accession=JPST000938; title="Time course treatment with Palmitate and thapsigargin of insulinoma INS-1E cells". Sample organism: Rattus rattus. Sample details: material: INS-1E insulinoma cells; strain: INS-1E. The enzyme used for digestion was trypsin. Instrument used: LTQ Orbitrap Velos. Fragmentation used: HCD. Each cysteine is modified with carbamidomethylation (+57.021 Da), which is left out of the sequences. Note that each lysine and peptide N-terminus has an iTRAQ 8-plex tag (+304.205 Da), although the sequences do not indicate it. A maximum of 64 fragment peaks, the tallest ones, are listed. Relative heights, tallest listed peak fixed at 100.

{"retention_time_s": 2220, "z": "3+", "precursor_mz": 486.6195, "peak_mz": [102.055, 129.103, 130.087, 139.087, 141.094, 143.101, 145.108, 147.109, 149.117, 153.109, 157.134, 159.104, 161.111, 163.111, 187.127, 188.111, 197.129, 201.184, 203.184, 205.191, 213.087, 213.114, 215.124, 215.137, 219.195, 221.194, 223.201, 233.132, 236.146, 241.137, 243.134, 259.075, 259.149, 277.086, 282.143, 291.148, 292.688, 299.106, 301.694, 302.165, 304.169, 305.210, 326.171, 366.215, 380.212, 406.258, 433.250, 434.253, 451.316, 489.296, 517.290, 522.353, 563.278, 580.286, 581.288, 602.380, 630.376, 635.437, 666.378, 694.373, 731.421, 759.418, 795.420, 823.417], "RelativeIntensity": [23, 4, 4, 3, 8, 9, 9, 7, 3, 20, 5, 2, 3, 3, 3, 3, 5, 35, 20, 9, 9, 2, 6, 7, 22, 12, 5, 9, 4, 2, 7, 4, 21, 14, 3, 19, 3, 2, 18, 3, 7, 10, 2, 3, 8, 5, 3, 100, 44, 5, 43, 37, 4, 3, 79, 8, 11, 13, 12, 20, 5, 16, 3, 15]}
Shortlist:
  EM[Oxidation]LELAK - 98%
PTMs: oxidation on M2
Precursor error: -3.7 ppm
Matched intensity: 55%
Bonds covered: 6 of 6
Measured neutral mass: 1456.837 Da
Order not shown by the fragments: none
Marked peaks: 102.055 -> imm E, 215.137 -> LE-CO internal, 243.134 -> LE internal, 305.210 -> intact tag, 406.258 -> a1, 434.253 -> b1, 451.316 -> y1, 517.290 -> b2-CH4SO, 522.353 -> y2, 563.278 -> b2-H2O, 581.288 -> b2, 630.376 -> b3-CH4SO, 635.437 -> y3, 666.378 -> a3, 694.373 -> b3, 759.418 -> b4-CH4SO, 795.420 -> a4, 823.417 -> b4